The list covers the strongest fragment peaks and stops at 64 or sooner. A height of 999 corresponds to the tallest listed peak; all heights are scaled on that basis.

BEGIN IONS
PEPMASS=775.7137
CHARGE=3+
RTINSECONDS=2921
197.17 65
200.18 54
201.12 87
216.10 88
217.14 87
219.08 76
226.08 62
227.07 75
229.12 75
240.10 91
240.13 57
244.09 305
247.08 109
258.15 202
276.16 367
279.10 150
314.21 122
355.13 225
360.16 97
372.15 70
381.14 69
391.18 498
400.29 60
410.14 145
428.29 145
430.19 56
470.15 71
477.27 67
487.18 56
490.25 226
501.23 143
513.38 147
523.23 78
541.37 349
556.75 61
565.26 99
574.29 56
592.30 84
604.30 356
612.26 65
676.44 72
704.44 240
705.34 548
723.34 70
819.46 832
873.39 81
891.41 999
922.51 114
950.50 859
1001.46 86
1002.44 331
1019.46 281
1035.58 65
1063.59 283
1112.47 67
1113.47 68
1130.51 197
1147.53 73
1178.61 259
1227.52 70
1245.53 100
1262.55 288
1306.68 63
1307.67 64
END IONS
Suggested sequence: KVSLLYDMIDQQDATNVDEK, confident, 99%
Chemical formula: C99H161N25O37S
Calculated mass: 2324.1206 Da
Error: -0.6 ppm
Explained intensity: 88%
Backbone bonds with an ion: 14 of 19
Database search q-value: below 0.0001
Precursor neutral mass: 2324.119 Da
Interpreted peaks:
* 891.41 = y8+
* 950.50 = b8+
* 819.46 = b7+
* 705.34 = y6+
* 391.18 = y3+
* 276.16 = y2+
* 604.30 = y5+
* 541.37 = b5+
* 1002.44 = y9-NH3+
* 244.09 = internal DQ
* 1262.55 = y11+
* 1063.59 = b9+
* 1019.46 = y9+
* 1178.61 = b10+
* 704.44 = b6+
* 490.25 = y4+
* 258.15 = y2-H2O+
* 1130.51 = y10-NH3+
* 279.10 = internal YD
* 513.38 = a5+
* 410.14 = internal YDM
* 428.29 = b4+
* 501.23 = y9-H2O++
* 314.21 = internal SLL
* 922.51 = a8+
* 247.08 = internal DM
* 1245.53 = y11-NH3+
* 565.26 = y10-H2O++
* 360.16 = internal DMI
* 216.10 = internal TN
* 201.12 = internal SL
* 1001.46 = y9-H2O+
* 873.39 = y8-H2O+
* 523.23 = internal LYDM
* 219.08 = internal DM-CO
* 229.12 = internal ID
* 1147.53 = y10+
* 676.44 = a6+
* 372.15 = internal DQQ
* 477.27 = internal SLLY
* 1307.67 = b11+ isotope
* 1306.68 = b11+
* 400.29 = a4+
* 430.19 = internal TNVD
* 487.18 = internal DQQD
* 200.18 = a2+

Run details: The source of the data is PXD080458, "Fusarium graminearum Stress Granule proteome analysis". The sample under study is from Fusarium graminearum. Experimental condition: extract: stress granule-enriched fraction. For digestion, trypsin was used. The instrument was Q Exactive.